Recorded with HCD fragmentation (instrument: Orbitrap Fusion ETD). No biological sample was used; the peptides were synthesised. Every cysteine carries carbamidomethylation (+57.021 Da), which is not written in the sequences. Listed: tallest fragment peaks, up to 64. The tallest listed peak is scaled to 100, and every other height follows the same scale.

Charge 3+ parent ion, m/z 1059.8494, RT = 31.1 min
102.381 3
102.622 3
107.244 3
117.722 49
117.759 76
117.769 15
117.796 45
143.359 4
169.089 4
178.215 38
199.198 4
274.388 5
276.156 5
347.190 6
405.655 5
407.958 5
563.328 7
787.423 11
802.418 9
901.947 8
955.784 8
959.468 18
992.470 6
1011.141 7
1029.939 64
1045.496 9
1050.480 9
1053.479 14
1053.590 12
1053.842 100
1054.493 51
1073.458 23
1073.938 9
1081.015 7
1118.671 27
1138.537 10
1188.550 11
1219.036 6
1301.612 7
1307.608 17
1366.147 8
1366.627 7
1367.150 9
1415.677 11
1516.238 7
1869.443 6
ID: LAQHLVQKLSPENDNDDDEDVQVEVAEK
Probability correct: 90%
Not ruled out: -
PTMs: none; Calculated monoisotopic mass: 3176.5109 Da; Precursor error: +4.9 ppm; Cleavages seen: 12 of 27; Neutral mass: 3176.526 Da; Order taken from the database: L1-Q3, H4-L5, V6-L9, P11-D14, N15-D16, D18-V21, Q22-E24
Identified fragments:
- 276.16: y2
- 347.19: y3
- 563.33: b5
- 787.42: b14^2
- 802.42: y7
- 901.95: b16^2
- 955.78: y25^3
- 959.47: b17^2
- 1053.84: precursor-18^3
- 1073.94: y19^2
- 1118.67: b10
- 1188.55: b21^2
- 1366.63: b24^2
- 1367.15: b24^2 13C
- 1516.24: b27^2